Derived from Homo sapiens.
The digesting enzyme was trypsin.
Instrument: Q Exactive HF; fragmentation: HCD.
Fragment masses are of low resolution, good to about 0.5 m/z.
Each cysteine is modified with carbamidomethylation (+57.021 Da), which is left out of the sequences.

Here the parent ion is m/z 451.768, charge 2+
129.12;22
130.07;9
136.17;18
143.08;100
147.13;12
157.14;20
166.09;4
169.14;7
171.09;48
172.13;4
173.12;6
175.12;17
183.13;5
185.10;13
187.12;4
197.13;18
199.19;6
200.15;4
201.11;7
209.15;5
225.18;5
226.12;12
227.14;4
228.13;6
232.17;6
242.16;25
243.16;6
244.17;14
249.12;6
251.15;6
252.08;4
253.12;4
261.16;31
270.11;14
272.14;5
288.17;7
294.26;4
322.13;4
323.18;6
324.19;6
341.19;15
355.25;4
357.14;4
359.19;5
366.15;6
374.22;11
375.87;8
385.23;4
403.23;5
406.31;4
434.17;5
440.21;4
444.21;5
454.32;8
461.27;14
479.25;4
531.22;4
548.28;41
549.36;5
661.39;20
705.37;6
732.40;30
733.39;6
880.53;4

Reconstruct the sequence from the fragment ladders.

The precursor's neutral mass is 901.521 Da, given m/z 451.768 and charge 2+.

Starting from water plus a proton (19.018), the y series reads from the C-terminus:
y1 147.13: +128.11 = K/Q
y2 261.16: +114.03 = N
y3 374.22: +113.06 = L/I
y4 461.27: +87.05 = S
y5 548.28: +87.01 = S
y6 661.39: +113.11 = L/I
y7 732.40: +71.01 = A
Remaining mass between the last y ion and MH+: 170.13 = perhaps A + V, or G + L/I (order unknown)

Reading the b ions from the N-terminus, with a proton (1.007) as the start:
b2 171.09: +170.08 = perhaps A + V, or G + L/I (order unknown)
b3 242.16: +71.07 = A
b4 355.25: +113.09 = L/I

Together the steps give [170.08]ALSSLN(K/Q), with each open stretch written as its mass. Each L may be isoleucine.

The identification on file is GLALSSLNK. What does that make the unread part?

GL accounts for the 170.08 gap (calc. 170.106).
The peptide's calculated mass is 901.523 Da.

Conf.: 99%
Annotation: a2 = 143.08, b2 = 171.09, y5 = 548.28, y2 = 261.16, y7 = 732.40, b3 = 242.16, y1-H2O = 129.12, y6 = 661.39, y4 = 461.27, y2-NH3 = 244.17, y1 = 147.13, y3 = 374.22, y7 M+1 = 733.39, y5 M+1 = 549.36, y4-NH3 = 444.21, b4 = 355.25